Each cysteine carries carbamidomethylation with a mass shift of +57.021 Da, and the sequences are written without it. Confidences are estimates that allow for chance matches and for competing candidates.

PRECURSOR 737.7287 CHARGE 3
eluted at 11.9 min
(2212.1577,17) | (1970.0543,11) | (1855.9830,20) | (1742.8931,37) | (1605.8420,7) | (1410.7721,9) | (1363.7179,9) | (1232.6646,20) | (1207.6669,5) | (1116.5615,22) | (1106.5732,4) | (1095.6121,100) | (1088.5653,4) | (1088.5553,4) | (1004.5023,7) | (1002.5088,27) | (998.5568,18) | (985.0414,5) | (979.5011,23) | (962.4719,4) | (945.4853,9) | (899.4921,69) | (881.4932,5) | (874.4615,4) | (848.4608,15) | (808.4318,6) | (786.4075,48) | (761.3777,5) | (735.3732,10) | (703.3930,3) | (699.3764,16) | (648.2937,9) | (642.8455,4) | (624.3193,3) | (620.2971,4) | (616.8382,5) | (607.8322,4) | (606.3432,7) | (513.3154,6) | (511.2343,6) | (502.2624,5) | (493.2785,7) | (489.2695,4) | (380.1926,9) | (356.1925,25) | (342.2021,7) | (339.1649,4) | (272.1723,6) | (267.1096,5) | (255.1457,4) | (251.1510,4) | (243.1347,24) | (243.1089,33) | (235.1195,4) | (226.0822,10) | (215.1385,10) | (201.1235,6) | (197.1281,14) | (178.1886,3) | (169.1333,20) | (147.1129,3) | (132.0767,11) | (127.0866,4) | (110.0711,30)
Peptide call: NQLIHELMHPVLSGELQPR, 99%
Chemical formula: C97H159N29O28S; Monoisotopic mass: 2210.1630 Da; Share of listed intensity explained: 80%; Cleavages seen: 14 of 18; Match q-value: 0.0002; Neutral mass: 2210.164 Da
Annotated peaks: 110.07 -> imm. H, 169.13 -> internal PV-CO, 197.13 -> internal PV, 201.12 -> internal LS, 215.14 -> internal EL-CO, 226.08 -> b2-NH3, 235.12 -> internal HP, 243.11 -> b2, 243.13 -> internal EL, 251.15 -> internal IH, 255.15 -> y2-NH3, 267.11 -> internal HE, 272.17 -> y2, 339.16 -> b3-NH3, 356.19 -> b3, 380.19 -> internal IHE, 493.28 -> internal LIHE, 511.23 -> internal HELM, 513.32 -> y4, 606.34 -> b5, 607.83 -> y11-H2O^2, 616.84 -> y11^2, 699.38 -> y6, 735.37 -> b6, 786.41 -> y7, 848.46 -> b7, 881.49 -> y8-H2O, 899.49 -> y8, 962.47 -> b8-NH3, 979.50 -> b8, 985.04 -> y17^2, 998.56 -> y9, 1088.57 -> a9, 1095.61 -> y10, 1116.56 -> b9, 1232.66 -> y11, 1363.72 -> y12, 1605.84 -> y14, 1742.89 -> y15, 1855.98 -> y16

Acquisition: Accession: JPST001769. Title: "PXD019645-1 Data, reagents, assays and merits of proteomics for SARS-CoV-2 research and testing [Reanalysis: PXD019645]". Enzyme: trypsin. The spectra were recorded on Orbitrap Fusion Lumos.